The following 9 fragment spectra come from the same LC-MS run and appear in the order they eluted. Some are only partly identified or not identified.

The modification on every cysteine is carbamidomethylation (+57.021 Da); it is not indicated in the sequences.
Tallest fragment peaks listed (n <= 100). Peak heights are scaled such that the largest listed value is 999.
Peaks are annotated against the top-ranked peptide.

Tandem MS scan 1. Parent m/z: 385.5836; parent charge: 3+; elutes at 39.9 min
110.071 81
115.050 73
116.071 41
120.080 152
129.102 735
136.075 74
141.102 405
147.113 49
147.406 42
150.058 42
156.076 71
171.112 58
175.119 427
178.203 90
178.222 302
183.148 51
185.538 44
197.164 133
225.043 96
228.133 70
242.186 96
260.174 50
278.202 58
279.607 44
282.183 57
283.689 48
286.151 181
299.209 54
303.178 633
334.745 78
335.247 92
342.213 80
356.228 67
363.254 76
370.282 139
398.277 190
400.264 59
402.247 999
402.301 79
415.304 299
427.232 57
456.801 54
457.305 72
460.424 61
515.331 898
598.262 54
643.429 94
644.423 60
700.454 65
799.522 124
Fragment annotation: [(141.102, "b3-H2O²⁺"), (171.112, "int(LG)"), (175.119, "y1"), (228.133, "int(VQ)"), (242.186, "b2"), (282.183, "b3-NH3"), (286.151, "y2-NH3"), (299.209, "b3"), (303.178, "y2"), (342.213, "int(VK[GG])"), (356.228, "int(K[GG]L)"), (370.282, "a4"), (398.277, "b4"), (402.247, "y3"), (515.331, "y4")]
Interpretation: KLGVK[GG]LVQR 90%; K[GG]LGVKLVQR 10%
Explained intensity: 55%; Protein: Tubulin-specific chaperone D (TBCD, Q9BTW9)

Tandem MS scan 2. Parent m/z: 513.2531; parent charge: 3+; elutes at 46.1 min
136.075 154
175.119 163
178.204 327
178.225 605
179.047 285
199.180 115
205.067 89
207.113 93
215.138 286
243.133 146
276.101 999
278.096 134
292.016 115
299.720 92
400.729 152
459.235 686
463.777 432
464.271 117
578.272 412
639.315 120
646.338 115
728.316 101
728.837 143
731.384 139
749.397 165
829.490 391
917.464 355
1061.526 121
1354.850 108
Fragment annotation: [(175.119, "y1"), (215.138, "a2"), (243.133, "b2"), (459.235, "y7²⁺"), (578.272, "y5"), (639.315, "y11-H2O²⁺"), (917.464, "y7"), (1061.526, "y9")]
Interpretation: IESFGSPK[GG]GSVCR 90%
Explained intensity: 32%; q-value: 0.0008; Protein: E3 SUMO-protein ligase RanBP2 (RANBP2, P49792)

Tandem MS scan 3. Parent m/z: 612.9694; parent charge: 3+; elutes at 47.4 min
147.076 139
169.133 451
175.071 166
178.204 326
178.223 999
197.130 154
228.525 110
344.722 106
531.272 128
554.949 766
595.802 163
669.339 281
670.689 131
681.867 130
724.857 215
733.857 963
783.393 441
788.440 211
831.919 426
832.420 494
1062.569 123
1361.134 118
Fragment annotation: [(147.076, "a2"), (169.133, "int(PV-CO)"), (175.071, "b2"), (197.130, "int(PV)"), (554.949, "y12³⁺"), (595.802, "y8²⁺"), (669.339, "y9²⁺"), (724.857, "y10-H2O²⁺"), (733.857, "y10²⁺"), (783.393, "y11²⁺"), (788.440, "y5"), (831.919, "y12²⁺"), (832.420, "y12²⁺ iso1")]
Interpretation: SSPVEFECINEKK[GG]R 50%; SSPVEFECINEK[GG]KR 45%
Protein: Copine-3 (CPNE3, O75131)

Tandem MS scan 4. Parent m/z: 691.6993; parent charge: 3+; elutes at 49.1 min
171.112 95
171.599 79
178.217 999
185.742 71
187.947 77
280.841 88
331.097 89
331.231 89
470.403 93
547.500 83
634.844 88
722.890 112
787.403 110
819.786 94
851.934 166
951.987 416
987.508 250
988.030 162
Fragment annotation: [(171.112, "b2"), (331.231, "y3"), (722.890, "y12²⁺"), (787.403, "y13²⁺"), (851.934, "y14²⁺"), (951.987, "y16²⁺"), (987.508, "y17²⁺")]
Interpretation: VASLEESEGNK[GG]QDLKALK 45%; VASLEESEGNKQDLK[GG]ALK 40%
Protein: Cytoskeleton-associated protein 4 (CKAP4, Q07065)

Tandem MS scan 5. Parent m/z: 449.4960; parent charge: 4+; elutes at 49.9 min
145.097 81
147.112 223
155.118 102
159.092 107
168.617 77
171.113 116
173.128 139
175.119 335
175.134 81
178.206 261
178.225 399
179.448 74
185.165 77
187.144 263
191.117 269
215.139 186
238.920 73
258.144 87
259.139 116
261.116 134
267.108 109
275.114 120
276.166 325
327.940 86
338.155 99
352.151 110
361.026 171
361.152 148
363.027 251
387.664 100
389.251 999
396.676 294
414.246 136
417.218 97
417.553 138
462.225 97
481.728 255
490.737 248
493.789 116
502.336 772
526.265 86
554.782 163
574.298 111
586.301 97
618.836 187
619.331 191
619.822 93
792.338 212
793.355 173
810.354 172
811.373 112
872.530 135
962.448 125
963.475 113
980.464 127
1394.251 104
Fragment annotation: [(171.113, "int(LG)"), (175.119, "y1"), (187.144, "int(LT-CO)"), (215.139, "int(LT)"), (259.139, "y2-NH3"), (267.108, "b2"), (275.114, "b4-H2O²⁺"), (276.166, "y2"), (361.152, "b6-H2O²⁺"), (389.251, "y3"), (396.676, "b7-H2O²⁺"), (462.225, "b8²⁺"), (481.728, "b9-H2O²⁺"), (490.737, "b9²⁺"), (502.336, "y4"), (792.338, "b7-H2O"), (810.354, "b7"), (872.530, "y7"), (962.448, "b9-H2O"), (980.464, "b9")]
Interpretation: EHYHATALGAK[GG]ILTR 99%
Explained intensity: 51%; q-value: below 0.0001; Protein: RNA polymerase II subunit A C-terminal domain phosphatase (CTDP1, Q9Y5B0)

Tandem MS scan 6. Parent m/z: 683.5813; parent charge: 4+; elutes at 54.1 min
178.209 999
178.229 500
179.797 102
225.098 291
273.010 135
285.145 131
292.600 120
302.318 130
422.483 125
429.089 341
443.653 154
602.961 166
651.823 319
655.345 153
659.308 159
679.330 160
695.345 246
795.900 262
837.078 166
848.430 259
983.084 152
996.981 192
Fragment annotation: [(225.098, "b2"), (651.823, "y11²⁺"), (679.330, "p-NH3⁴⁺"), (695.345, "y12²⁺"), (848.430, "y7")]
Interpretation: SHTTALECK[GG]TVSPDEITTRPMDK 60%

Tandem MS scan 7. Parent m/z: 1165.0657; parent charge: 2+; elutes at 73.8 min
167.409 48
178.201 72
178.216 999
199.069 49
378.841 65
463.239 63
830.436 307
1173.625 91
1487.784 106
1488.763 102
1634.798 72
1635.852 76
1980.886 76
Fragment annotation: [(830.436, "y8"), (1173.625, "y10"), (1487.784, "y14")]
Interpretation: NDFGNFFGSAVTK[GG]PSSSVTPR 60%

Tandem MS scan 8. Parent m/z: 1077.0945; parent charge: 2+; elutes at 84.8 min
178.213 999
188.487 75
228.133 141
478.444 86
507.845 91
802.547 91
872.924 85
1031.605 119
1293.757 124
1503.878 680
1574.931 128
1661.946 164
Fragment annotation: [(228.133, "b2"), (1031.605, "y8"), (1293.757, "y10"), (1503.878, "y12"), (1574.931, "y13"), (1661.946, "y14")]
Interpretation: NLTYSAPLYVDITK[GG]TVIK 85%
Explained intensity: 49%; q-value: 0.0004; Protein: DNA-directed RNA polymerase II subunit RPB2 (POLR2B, P30876)

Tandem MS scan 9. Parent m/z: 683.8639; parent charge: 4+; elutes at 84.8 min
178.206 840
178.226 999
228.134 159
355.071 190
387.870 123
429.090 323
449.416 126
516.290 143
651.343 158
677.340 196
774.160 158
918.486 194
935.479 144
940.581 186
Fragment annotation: [(228.134, "b3"), (516.290, "y9²⁺"), (918.486, "y8")]
Interpretation: GLGILSLK[GG]QQEMM[Oxidation]AALTDAIQDKK 30%; GLGILSLK[GG]QQEM[Oxidation]MAALTDAIQDKK 30%

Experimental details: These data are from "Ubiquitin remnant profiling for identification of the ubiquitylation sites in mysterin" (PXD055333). The sample was sourced from Homo sapiens. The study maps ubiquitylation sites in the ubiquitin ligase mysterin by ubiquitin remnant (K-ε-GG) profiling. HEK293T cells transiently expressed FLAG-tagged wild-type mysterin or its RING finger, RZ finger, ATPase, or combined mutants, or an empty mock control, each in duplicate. Conditions of this sample: strain: HEK293T; material: cells; genotype: mysterin RING finger mutant (H4014N) overexpression; extract: K-ε-GG ubiquitin remnant peptide enrichment. For digestion, trypsin was used. The fragmentation method was HCD, and the measurements were made on Orbitrap Fusion Lumos.